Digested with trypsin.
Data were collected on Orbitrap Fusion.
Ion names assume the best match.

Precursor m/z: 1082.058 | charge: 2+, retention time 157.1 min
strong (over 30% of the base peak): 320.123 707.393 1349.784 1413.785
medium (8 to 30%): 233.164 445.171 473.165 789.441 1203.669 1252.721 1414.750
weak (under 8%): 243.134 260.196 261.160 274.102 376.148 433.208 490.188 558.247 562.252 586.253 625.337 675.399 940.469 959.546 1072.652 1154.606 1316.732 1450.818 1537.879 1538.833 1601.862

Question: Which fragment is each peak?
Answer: 233.164 [int FL-CO], 243.134 [int LE], 260.196 [y2+], 261.160 [int FL], 320.123 [b3+], 433.208 [b4+], 562.252 [b5+], 625.337 [int PPM(+15.99)LGI], 675.399 [y12-CH4SO++], 707.393 [y12++], 789.441 [y6+], 959.546 [y8+], 1072.652 [y9+], 1316.732 [y11+], 1349.784 [y12-CH4SO+], 1413.785 [y12+], 1601.862 [y14+]

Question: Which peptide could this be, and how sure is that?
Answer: GDFLESTPPM(+15.99)LGIWETLLK [high]

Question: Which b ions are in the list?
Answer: b3, b4 and b5.

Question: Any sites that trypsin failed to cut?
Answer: None were missed.

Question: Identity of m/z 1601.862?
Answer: The peak at m/z 1601.862 comes from y14+, that is, the last 14 residues (STPPMLGIWETLLK), charge 1+.

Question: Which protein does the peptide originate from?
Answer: Thiamine pyrimidine synthase (CHLRE_07g332450v5, A8IGU4), residues 143 to 161.